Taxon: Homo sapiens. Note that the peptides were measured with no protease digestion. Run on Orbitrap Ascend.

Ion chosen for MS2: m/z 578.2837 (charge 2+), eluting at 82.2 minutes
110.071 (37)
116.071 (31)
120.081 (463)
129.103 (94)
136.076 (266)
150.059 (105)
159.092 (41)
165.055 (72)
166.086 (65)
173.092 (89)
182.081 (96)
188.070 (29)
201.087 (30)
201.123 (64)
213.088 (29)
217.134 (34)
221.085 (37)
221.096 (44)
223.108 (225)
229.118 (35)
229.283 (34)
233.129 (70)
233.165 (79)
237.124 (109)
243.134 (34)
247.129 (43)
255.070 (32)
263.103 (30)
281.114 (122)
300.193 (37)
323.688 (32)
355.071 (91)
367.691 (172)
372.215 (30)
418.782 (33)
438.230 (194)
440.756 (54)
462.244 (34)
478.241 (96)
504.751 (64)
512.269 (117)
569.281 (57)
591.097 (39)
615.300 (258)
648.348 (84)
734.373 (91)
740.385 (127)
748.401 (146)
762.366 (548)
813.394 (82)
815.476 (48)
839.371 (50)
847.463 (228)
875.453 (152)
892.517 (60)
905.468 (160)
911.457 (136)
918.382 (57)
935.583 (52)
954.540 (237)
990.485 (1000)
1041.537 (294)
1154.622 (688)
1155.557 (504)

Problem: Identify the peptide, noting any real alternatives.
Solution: {"SYARHFLDF": "secure, 99%"}

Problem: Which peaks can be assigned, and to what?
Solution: 166.086 -> y1, 281.114 -> y2, 905.468 -> y7, 478.241 -> b4, 615.300 -> b5, 762.366 -> b6, 875.453 -> b7, 438.230 -> b7(2+), 990.485 -> b8, 263.103 -> y2-H2O, 223.108 -> a2, 734.373 -> a6, 847.463 -> a7, 569.281 -> precursor-H2O(2+), 1155.557 -> precursor, 201.123 -> int(LD-CO), 229.118 -> int(LD), 110.071 -> immonium H, 120.081 -> immonium F, 136.076 -> immonium Y

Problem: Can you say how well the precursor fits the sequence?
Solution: The error is +1.7 ppm relative to the theoretical m/z of 578.2827.

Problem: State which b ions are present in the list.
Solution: b4, b5, b6, b7 and b8.

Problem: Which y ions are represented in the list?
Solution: y1, y2 and y7.

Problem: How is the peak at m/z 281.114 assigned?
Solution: m/z 281.114 corresponds to y2, i.e. the last 2 residues (DF), charge 1+.